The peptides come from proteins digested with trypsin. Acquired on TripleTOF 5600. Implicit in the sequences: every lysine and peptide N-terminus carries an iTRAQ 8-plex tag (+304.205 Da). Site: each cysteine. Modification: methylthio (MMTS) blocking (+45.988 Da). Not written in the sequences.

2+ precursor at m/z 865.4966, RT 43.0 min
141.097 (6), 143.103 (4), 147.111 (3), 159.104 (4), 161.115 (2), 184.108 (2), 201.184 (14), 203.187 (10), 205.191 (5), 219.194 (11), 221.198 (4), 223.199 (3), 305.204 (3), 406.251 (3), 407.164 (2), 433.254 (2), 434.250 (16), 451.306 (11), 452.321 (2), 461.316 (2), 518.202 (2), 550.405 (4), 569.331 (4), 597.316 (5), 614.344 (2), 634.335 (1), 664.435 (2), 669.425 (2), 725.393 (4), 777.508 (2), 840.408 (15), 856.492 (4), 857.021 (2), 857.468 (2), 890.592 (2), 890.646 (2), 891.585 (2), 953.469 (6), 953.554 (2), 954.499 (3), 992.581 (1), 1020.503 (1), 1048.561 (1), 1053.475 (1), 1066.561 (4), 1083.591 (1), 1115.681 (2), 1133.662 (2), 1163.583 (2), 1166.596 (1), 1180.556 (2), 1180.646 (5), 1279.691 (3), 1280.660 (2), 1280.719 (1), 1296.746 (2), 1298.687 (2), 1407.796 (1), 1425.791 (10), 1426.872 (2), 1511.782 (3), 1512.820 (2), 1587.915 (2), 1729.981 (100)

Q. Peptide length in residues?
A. 9 residues in total.

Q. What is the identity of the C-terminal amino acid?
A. K, lysine.

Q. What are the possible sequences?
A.
- EYQDLLNVK	confident

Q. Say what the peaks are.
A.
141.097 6 unassigned
143.103 4 unassigned
147.111 3 unassigned
159.104 4 unassigned
161.115 2 unassigned
184.108 2 unassigned
201.184 14 unassigned
203.187 10 unassigned
205.191 5 unassigned
219.194 11 unassigned
221.198 4 unassigned
223.199 3 unassigned
305.204 3 unassigned
406.251 3 a1+
407.164 2 unassigned
433.254 2 unassigned
434.250 16 b1+
451.306 11 unassigned
452.321 2 unassigned
461.316 2 unassigned
518.202 2 unassigned
550.405 4 unassigned
569.331 4 a2+
597.316 5 b2+
614.344 2 unassigned
634.335 1 unassigned
664.435 2 y3+
669.425 2 unassigned
725.393 4 unassigned
777.508 2 y4+
840.408 15 b4+
856.492 4 precursor-H2O++
857.021 2 unassigned
857.468 2 unassigned
890.592 2 y5+
890.646 2 unassigned
891.585 2 unassigned
953.469 6 b5+
953.554 2 unassigned
954.499 3 unassigned
992.581 1 unassigned
1020.503 1 unassigned
1048.561 1 b6-H2O+
1053.475 1 unassigned
1066.561 4 b6+
1083.591 1 unassigned
1115.681 2 y7-H2O+
1133.662 2 y7+
1163.583 2 b7-NH3+
1166.596 1 unassigned
1180.556 2 unassigned
1180.646 5 unassigned
1279.691 3 b8+
1280.660 2 unassigned
1280.719 1 unassigned
1296.746 2 y8+
1298.687 2 unassigned
1407.796 1 unassigned
1425.791 10 unassigned
1426.872 2 unassigned
1511.782 3 unassigned
1512.820 2 unassigned
1587.915 2 unassigned
1729.981 100 precursor+

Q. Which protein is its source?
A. Alpha-internexin (INA, Q16352), residues 378 to 386 (other genes whose proteins hold it: 6).